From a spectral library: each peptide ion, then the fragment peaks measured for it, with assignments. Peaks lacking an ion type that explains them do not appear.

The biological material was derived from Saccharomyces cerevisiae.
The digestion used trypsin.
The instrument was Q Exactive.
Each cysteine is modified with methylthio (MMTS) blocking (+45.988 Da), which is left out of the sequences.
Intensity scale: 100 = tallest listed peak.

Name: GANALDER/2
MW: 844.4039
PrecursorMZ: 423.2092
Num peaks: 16
84.045 8 imm E-H2O
86.097 100 imm L/I
87.056 23 imm N
88.040 9 imm D
101.071 40 a2
129.065 20 b2
158.092 10 y1-NH3
175.119 23 y1
186.087 8 int. AN
243.108 11 b3
304.161 39 y2
419.188 20 y3
532.272 20 y4
603.307 15 y5
700.322 8 y6-NH3
717.348 8 y6
Match probability: 99%